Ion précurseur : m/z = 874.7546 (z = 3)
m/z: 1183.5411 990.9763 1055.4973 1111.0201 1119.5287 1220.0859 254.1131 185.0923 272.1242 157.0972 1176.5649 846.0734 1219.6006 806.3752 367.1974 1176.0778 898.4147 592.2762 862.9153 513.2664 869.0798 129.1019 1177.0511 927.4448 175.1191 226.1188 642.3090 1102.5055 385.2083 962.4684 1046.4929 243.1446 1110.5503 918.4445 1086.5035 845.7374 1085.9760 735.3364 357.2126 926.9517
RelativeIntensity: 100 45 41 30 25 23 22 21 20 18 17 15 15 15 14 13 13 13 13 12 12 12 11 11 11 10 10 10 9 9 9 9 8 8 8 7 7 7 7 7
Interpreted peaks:
175.12	y1
1183.54	y10
592.28	y10++
806.38	y14++
926.95	y16++
962.47	y17++
990.98	y18++
1055.50	y19++
1119.53	y20++
1176.08	y21++
845.74	y23+++
185.09	b2
272.12	b3
385.21	b4
513.27	b5
642.31	b6
1046.49	y19-H2O++
1111.02	y20-NH3++
254.11	b3-H2O
367.20	b4-H2O
157.10	a2
357.21	a4
869.08	precursor-NH3+++
243.14	int NK
846.07	y23+++ 13C
Putative IDs:
* SPSLQEGAQLGENKPSTC(cam)SFSIER - 0.99
Mods: carbamidomethylation on C18 | Formula: C109H176N32O41S | Theoretical neutral mass: 2621.2391 Da | Precursor error: +1.1 ppm | Explained intensity: 74% | Bond coverage: 11 of 23 | Order taken from the database: Q9-L10, G11-K14, P15-E23

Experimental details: Experimental condition: run type: standard. Method used for fragmentation: HCD. Sample: chemically synthesised peptides.